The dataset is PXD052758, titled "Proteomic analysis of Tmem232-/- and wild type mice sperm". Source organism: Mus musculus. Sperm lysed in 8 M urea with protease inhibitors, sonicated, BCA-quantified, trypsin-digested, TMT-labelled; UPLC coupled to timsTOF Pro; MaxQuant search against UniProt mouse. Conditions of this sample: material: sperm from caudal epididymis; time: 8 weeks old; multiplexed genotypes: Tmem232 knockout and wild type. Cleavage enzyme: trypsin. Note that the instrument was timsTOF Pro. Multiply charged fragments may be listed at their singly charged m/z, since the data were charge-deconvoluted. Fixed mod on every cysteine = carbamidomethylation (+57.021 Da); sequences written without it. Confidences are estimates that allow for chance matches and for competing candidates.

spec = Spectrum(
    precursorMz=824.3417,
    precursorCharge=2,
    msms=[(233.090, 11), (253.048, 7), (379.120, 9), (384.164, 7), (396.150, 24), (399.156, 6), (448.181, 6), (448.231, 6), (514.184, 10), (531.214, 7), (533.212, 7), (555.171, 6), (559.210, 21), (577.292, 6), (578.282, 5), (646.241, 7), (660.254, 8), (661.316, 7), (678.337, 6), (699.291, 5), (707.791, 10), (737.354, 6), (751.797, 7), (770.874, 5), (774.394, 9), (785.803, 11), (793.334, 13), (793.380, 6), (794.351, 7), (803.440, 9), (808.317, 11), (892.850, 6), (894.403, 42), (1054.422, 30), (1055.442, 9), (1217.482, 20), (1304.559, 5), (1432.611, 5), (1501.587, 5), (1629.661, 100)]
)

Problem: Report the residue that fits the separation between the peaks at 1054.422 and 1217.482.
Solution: The distance between the peaks is 163.060, which fits the residue mass of tyrosine (Y), 163.063.

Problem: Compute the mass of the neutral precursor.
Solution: It comes to 1646.669 Da, via (m/z − 1.00728) × 2.

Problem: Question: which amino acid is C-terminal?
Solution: Arginine, R.

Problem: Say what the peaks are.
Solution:
* 448.23 = y3
* 678.34 = y5
* 894.40 = y7
* 1054.42 = y8
* 1217.48 = y9
* 1432.61 = y11
* 707.79 = y11-H2O²⁺
* 1501.59 = y12-H2O
* 751.80 = y12-NH3²⁺

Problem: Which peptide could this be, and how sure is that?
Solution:
- QSQSYCTDTECLR 99%

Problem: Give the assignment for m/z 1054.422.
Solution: m/z 1054.422 = y8; the last 8 residues (CTDTECLR), charge 1+.